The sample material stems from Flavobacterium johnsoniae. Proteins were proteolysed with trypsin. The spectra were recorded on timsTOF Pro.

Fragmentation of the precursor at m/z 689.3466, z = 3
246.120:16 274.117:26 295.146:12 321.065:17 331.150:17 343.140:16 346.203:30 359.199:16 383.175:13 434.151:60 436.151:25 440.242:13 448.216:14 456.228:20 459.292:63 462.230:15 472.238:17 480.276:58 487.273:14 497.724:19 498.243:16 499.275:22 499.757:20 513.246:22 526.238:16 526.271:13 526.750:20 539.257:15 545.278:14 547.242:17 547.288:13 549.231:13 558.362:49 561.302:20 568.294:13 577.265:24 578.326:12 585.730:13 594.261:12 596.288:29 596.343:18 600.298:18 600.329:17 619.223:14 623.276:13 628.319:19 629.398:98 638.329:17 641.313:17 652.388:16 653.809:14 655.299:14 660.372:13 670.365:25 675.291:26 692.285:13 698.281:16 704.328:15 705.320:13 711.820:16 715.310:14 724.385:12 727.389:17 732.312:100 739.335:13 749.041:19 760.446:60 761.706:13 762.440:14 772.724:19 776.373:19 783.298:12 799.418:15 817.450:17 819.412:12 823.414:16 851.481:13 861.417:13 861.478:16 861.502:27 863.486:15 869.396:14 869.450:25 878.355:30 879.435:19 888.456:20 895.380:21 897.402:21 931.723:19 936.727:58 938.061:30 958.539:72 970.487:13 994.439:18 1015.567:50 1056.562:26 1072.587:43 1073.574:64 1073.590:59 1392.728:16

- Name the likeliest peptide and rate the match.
  IC(cam)C(cam)IGAGYVGGPTMAVIAQK
Posterior probability: 0.99

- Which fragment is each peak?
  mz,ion
732.31,b7
629.40,y6
958.54,y9
459.29,y4
434.15,b3
760.45,y7
1015.57,y10
558.36,y5
1072.59,y11
346.20,y3
675.29,b6
274.12,b2
499.28,y10-18^2
895.38,b8
888.46,y18-17^2
994.44,b9
547.24,b4
861.48,y8